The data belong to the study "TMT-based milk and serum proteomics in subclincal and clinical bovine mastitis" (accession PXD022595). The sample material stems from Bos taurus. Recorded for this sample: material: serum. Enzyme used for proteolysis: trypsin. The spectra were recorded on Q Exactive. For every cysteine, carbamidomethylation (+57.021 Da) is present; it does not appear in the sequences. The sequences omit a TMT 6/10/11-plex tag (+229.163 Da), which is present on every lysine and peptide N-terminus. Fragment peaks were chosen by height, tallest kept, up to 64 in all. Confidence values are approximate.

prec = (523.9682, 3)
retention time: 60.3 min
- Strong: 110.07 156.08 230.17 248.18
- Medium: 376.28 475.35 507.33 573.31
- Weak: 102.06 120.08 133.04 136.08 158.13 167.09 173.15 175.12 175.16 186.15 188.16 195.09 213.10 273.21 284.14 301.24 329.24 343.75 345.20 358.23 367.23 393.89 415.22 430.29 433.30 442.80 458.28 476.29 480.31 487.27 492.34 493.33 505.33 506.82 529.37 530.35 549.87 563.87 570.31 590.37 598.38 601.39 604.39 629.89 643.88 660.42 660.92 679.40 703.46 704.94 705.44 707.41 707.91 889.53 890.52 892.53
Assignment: VKPTELCAGH, 0.99
Mods: only the fixed ones | Formula: C63[13C]8H118N16[15N]2O19S | Bond coverage: 8 of 9 | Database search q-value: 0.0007 | Organism: Bos taurus | Observed mass: 1568.883 Da | Termini: one end was not made by the enzyme | Order not fixed by the main ion series: P3-T4
Explained peaks:
y1: 156.08
y2: 213.10
y3: 284.14
b1: 329.24
b2(2+): 343.75
b4(2+): 442.80
b5(2+): 507.33
b6(2+): 563.87
b7(2+): 643.88
b8(2+): 679.40
b9(2+): 707.91
y2-H2O: 195.09
a1: 301.24
imm(E): 102.06
imm(H): 110.07
imm(C(cam)): 133.04
whole tag: 230.17